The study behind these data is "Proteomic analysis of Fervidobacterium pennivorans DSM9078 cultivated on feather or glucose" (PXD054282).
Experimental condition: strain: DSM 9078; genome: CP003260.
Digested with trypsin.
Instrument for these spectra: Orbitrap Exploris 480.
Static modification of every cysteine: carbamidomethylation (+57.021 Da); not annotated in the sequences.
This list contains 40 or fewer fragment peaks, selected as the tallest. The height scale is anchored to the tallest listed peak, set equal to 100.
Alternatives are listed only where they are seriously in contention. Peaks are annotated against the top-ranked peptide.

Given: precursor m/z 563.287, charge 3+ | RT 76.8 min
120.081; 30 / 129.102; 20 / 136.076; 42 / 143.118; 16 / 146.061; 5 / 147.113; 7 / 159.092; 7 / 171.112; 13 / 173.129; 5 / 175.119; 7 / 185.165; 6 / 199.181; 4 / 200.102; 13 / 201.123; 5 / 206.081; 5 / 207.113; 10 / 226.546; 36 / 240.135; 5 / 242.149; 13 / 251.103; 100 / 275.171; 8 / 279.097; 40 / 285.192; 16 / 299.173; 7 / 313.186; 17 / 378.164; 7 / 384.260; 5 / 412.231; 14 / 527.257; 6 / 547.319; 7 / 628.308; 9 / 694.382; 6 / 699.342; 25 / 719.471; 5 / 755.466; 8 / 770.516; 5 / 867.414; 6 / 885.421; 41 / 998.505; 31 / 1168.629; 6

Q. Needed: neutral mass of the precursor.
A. Result 1686.839 Da; calc: (m/z − 1.00728) × 3.

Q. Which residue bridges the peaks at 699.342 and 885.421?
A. The distance between the peaks is 186.079, which fits the residue mass of tryptophan (W), 186.079.

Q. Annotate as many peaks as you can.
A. y1 = 147.113; y3 = 275.171; y4 = 412.231; y5 = 527.257; y6 = 628.308; y7 = 699.342; y8 = 885.421; y9 = 998.505; b2 = 279.097; b3 = 378.164; y1-H2O = 129.102; y2-NH3 = 201.123; y8-H2O = 867.414; a2 = 251.103; VA-CO internal = 143.118; VA internal = 171.112; AAG internal = 200.102; VAA internal = 242.149; VAAG internal = 299.173; AAGI internal = 313.186; immonium Y = 136.076; immonium W = 159.092

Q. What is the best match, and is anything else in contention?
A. DYVAAGIIWATDHGAK (99%)

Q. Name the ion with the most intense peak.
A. For m/z 251.103, the assignment is a2: the first 2 residues (DY), charge 1+, minus CO.

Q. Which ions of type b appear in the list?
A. b2 and b3.

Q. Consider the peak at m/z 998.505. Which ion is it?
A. mz=998.505; ion=y9; description=the last 9 residues (IWATDHGAK), charge 1+